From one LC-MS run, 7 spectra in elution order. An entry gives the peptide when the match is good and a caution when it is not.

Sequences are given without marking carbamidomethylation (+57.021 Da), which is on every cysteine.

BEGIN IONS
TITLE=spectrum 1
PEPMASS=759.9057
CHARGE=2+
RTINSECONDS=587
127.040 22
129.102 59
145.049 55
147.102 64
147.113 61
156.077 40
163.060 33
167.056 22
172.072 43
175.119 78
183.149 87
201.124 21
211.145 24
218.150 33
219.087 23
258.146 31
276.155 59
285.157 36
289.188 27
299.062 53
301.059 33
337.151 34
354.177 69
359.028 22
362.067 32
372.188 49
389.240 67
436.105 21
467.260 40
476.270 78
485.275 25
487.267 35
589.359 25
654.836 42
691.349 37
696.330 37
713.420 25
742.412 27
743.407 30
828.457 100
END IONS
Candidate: PIGGGATHPAGSGVAAAK
Probability correct: 0.90
Runners-up: none found
Precursor mass error: +1.2 ppm
Backbone bonds with an ion: 5 of 17
Observed mass: 1517.797 Da
Fragment ions: 147.113 y1; 218.150 y2; 289.188 y3; 828.457 y10; 654.836 y16(2+); 211.145 b2; 691.349 b8; 129.102 y1-H2O; 201.124 y2-NH3; 183.149 a2; 172.072 int. GGG; 285.157 int. IGGG

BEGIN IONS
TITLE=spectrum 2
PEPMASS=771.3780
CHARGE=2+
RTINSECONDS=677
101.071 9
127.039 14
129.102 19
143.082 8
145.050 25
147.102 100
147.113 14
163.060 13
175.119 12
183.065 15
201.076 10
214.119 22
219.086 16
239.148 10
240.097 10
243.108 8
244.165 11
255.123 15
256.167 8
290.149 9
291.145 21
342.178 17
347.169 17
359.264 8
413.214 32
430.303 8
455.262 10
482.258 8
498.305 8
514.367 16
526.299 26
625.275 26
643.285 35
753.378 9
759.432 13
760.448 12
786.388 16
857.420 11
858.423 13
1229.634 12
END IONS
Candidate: AAALNDQAGAGSAGGGPR with an M+1 precursor
Probability correct: 0.80
Runners-up: none found
Observed mass: 1540.741 Da (M+1 peak)
Fragment ions: 175.119 y1; 786.388 y10; 857.420 y11; 143.082 b2; 214.119 b3; 101.071 immonium Q; 858.423 y11 iso1

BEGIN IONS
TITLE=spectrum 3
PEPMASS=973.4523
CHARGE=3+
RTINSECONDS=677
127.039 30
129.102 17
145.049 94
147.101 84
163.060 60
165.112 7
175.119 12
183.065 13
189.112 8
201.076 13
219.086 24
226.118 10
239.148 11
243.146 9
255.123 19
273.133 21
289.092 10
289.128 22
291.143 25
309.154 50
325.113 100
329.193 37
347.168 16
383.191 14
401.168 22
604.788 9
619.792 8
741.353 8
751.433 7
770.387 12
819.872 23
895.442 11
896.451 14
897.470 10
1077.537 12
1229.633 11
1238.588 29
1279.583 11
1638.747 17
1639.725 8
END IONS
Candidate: NKPEQGSPGQNAAPSTDPDQQGQQQPGR with an M+1 precursor
Probability correct: 0.90
Runners-up: none found
Backbone bonds with an ion: 8 of 27
Observed mass: 2917.335 Da (M+1 peak)
Fragment ions: 175.119 y1; 329.193 y3; 770.387 y7; 1238.588 y11; 619.792 y11(2+); 1638.747 y15; 819.872 y15(2+); 243.146 b2; 741.353 b7; 604.788 b12(2+); 226.118 b2-NH3; 401.168 int. PSTD

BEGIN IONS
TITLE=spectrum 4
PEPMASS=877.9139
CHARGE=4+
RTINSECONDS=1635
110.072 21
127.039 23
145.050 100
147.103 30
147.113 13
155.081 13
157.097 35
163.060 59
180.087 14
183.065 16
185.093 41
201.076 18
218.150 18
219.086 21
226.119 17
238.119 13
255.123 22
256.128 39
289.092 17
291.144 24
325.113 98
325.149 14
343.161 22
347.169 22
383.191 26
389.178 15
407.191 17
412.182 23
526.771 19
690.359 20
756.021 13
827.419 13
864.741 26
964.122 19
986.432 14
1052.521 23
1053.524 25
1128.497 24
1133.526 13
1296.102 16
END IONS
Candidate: SPASSSTGPGSPGATPAHTTSANSTASSPQHAAAMQAK with an M+2 precursor
Probability correct: 0.55
Runners-up: SPASSSTGPGSPGATPAHTTSAN[Deamidated]STASSPQHAAAMQAK with an M+1 precursor (0.05)
Observed mass: 3507.626 Da (M+2 peak)
Fragment ions (first sequence): 147.113 y1; 218.150 y2; 690.359 y7; 827.419 y8; 1052.521 y10; 526.771 y10(2+); 185.093 b2; 256.128 b3; 343.161 b4; 238.119 b3-H2O; 325.149 b4-H2O; 412.182 b5-H2O; 157.097 a2; 226.119 int. PGA; 110.072 immonium H; 1053.524 y10 iso1

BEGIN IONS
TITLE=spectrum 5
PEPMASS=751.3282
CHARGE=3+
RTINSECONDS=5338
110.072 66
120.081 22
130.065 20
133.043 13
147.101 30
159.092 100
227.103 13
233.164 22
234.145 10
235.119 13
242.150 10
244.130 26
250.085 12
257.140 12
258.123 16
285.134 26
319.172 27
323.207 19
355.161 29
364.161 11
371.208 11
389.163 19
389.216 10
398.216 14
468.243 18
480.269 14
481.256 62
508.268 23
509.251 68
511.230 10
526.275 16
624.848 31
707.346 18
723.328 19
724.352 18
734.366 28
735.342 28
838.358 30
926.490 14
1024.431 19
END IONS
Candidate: NGAGLHTAASCWWDSTTDGSR with an M+2 precursor
Probability correct: 0.55
Runners-up: none found
Observed mass: 2250.963 Da (M+2 peak)
Fragment ions: 319.172 y3; 723.328 y7; 838.358 y8; 1024.431 y9; 242.150 int. AGL; 244.130 int. TAA; 110.072 immonium H; 133.043 immonium C(cam); 159.092 immonium W

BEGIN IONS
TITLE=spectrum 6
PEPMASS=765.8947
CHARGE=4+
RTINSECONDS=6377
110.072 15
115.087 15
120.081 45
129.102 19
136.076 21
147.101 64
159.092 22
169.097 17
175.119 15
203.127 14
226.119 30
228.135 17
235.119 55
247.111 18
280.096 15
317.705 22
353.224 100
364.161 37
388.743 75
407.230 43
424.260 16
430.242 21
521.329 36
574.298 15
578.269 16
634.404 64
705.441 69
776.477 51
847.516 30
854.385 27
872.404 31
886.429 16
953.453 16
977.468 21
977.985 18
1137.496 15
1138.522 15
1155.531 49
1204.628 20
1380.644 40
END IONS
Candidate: RPVPAIAAATGTPLPHEPQPGDTTYNPYK with an M+1 precursor
Probability correct: 0.90
Runners-up: none found
Backbone bonds with an ion: 10 of 28
Observed mass: 3059.550 Da (M+1 peak)
Fragment ions: 407.230 y3; 886.429 y7; 1155.531 y10; 578.269 y10(2+); 1380.644 y12; 872.404 y15(2+); 977.468 y17(2+); 634.404 b6; 317.705 b6(2+); 705.441 b7; 776.477 b8; 388.743 b8(2+); 847.516 b9; 424.260 b9(2+); 129.102 y1-H2O; 169.097 int. PA; 226.119 int. PQ; 235.119 int. PH; 364.161 int. PHE; 574.298 int. PLPHE; 110.072 immonium H; 136.076 immonium Y

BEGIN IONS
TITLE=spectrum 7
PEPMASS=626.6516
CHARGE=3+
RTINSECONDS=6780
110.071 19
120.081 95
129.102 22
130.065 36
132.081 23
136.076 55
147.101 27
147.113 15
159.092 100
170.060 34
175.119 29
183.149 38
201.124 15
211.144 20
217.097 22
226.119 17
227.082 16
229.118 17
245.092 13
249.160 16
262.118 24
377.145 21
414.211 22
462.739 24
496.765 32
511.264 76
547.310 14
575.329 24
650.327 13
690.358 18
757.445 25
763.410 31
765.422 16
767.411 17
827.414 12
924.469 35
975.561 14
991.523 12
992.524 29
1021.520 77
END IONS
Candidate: WGDGVEVLPPHDTWLR with an M+1 precursor
Probability correct: 0.90
Runners-up: none found
Backbone bonds with an ion: 6 of 15
Observed mass: 1876.933 Da (M+1 peak)
Fragment ions: 175.119 y1; 575.329 y4; 690.358 y5; 827.414 y6; 414.211 y6(2+); 924.469 y7; 462.739 y7(2+); 1021.520 y8; 511.264 y8(2+); 110.071 immonium H; 159.092 immonium W

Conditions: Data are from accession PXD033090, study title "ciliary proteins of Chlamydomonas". The sample was obtained from Chlamydomonas reinhardtii. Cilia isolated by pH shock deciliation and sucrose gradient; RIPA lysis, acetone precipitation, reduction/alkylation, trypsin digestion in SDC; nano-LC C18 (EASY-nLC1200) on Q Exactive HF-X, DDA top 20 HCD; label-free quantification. Recorded for this sample: strain: 21gr (CC-1690, mt+); genotype: wild type; material: cilia. Cleavage enzyme: trypsin. Fragmentation | HCD.